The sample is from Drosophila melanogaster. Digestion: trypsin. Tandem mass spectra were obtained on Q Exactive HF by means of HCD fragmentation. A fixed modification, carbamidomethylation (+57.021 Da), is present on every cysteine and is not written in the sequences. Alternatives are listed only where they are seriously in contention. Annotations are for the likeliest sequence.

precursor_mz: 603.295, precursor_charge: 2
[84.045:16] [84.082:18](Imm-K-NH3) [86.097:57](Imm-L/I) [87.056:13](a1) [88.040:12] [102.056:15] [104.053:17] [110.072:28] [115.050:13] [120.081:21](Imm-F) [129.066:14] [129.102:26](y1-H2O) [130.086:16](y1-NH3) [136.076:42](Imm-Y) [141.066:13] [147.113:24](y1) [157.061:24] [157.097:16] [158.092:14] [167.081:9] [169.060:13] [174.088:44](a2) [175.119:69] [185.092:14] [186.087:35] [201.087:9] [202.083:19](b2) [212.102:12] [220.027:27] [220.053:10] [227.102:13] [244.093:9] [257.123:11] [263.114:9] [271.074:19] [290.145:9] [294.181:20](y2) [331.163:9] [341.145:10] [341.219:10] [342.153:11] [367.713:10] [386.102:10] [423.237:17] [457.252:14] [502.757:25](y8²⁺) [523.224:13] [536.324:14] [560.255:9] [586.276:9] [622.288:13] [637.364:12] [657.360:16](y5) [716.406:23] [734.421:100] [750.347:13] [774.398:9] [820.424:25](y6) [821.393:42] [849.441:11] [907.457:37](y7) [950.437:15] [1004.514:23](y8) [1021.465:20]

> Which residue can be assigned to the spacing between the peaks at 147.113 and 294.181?
The interval measures 147.068 and matches phenylalanine (F), residue mass 147.068.

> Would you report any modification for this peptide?
No.

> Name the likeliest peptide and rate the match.
NSPSYSLYFK
Estimated probability: 0.99

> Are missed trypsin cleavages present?
None.

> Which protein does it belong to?
Inorganic pyrophosphatase (Nurf-38, O77460), residues 61 to 70; number of other genes with the same peptide: 2.